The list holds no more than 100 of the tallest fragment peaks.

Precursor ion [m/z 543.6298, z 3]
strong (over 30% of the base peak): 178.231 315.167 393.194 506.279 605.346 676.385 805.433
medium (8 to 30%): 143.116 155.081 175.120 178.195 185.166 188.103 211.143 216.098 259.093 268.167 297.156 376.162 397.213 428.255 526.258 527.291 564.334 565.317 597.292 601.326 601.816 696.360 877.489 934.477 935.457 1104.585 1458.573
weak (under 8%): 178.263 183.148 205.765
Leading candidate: NTVIPGLEEAVLSMR, probability 0.99
Elemental formula: C70H121N19O23S
Calculated mass: 1627.8603 Da
Precursor error: +4.4 ppm
Share of listed intensity explained: 71%
Bond coverage: 11 of 14
Protein match: Uncharacterized protein (I4F81_008503, A0ACC3C730)
Position in protein: 136-150
Stretches of unproven order: N1-T2, G6-L7, S13-M14
Fragment ions:
155.081,internal PG
175.120,y1
188.103,a2
216.098,b2
259.093,internal EE
268.167,internal IPG
297.156,b3-H2O
315.167,b3
376.162,y3-NH3
393.194,y3
397.213,internal PGLE
428.255,b4
506.279,y4
526.258,internal PGLEE
597.292,internal PGLEEA
601.326,y11^2+
605.346,y5
676.385,y6
805.433,y7
934.477,y8
1104.585,y10

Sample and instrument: Source organism: Pyropia haitanensis. Experimental condition: material: thalli; treatment: hydrated (control). Peptides were produced with trypsin as the protease. Tandem mass spectra were obtained on Orbitrap Fusion Lumos by means of HCD fragmentation.